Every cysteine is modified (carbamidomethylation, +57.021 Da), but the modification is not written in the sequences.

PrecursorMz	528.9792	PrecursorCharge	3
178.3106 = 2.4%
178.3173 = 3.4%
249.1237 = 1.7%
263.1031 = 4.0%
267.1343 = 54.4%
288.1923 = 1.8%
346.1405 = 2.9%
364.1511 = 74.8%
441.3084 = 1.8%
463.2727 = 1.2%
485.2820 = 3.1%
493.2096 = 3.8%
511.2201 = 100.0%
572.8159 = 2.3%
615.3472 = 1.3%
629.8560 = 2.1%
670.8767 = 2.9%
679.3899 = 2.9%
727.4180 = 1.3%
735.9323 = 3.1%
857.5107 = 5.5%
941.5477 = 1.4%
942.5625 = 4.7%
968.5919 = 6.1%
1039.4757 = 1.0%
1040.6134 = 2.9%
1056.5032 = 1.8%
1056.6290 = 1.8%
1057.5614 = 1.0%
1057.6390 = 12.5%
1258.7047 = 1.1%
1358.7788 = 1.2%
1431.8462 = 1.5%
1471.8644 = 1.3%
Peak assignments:
* 441.3084 = y4
* 572.8159 = b11(2+)
* 629.8560 = c12(2+)
* 670.8767 = b13(2+)
* 679.3899 = c13(2+)
* 727.4180 = b14(2+)
* 735.9323 = c14(2+)
* 1258.7047 = c12
* 1431.8462 = z14
Peptide: HRAAPQPSTVVPVLL - fairly confident
Formula: C72H121N21O19
Precursor mass error: +0.6 ppm
Explained intensity: 6%
Bonds covered: 5 of 14
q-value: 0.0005
Protein: von Willebrand factor A domain-containing protein 7 (VWA7, Q9Y334)
Location: 713-727
Protein's organism: Homo sapiens
Residues the ladder does not order: R2-V11

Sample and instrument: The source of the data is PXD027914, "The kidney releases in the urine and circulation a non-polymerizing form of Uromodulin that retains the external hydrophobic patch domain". This sample is of Homo sapiens origin. Sample details: method: Orbitrap Fusion Lumos, chymotrypsin digest, EThcD. Proteolytic enzyme: chymotrypsin. Ions fragmented via EThcD.